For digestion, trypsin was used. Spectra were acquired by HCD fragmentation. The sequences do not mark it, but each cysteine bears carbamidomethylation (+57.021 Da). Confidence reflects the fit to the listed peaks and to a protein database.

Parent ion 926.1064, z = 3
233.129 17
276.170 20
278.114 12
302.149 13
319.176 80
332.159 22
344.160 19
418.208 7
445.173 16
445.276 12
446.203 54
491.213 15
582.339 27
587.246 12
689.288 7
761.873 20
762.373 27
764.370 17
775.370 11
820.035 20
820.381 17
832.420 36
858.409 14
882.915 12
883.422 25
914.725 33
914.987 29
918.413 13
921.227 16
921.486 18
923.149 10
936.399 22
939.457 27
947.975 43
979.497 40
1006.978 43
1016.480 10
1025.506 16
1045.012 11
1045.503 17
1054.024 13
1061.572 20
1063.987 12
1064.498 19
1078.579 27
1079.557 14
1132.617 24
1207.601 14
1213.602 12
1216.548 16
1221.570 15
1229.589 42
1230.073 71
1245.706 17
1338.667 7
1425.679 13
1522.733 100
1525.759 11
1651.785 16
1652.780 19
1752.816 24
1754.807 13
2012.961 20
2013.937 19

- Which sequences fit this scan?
  (carb)-FKPAYNPYTEPSMEVFSYHQGLK
Probability: 99%

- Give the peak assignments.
  278.114 -> int YN | 302.149 -> b2-NH3 | 319.176 -> b2 | 332.159 -> int PAY | 445.173 -> int EPSM | 445.276 -> y4 | 446.203 -> int PAYN | 491.213 -> int PYTE | 582.339 -> y5 | 761.873 -> y13²⁺ | 762.373 -> y13²⁺ M+1 | 764.370 -> b6 | 832.420 -> y7 | 979.497 -> y8 | 1006.978 -> y17²⁺ | 1016.480 -> b17²⁺ | 1063.987 -> y18²⁺ | 1078.579 -> y9 | 1207.601 -> y10 | 1221.570 -> b20-H2O²⁺ | 1229.589 -> y21²⁺ | 1338.667 -> y11 | 1425.679 -> y12 | 1522.733 -> y13 | 1651.785 -> y14 | 1652.780 -> y14 M+1 | 1752.816 -> y15 | 2012.961 -> y17 | 2013.937 -> b17-H2O

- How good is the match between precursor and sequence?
  Against the calculated m/z of 926.1074, the error is -1.1 ppm.

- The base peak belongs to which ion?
  You are looking at y13 at m/z 1522.733, which corresponds to the last 13 residues (PSMEVFSYHQGLK), charge 1+.

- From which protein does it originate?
  Phenylalanine--tRNA ligase alpha subunit (FARSA, Q9Y285), residues 405 to 427.

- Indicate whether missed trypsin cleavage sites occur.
  Missed sites: 0.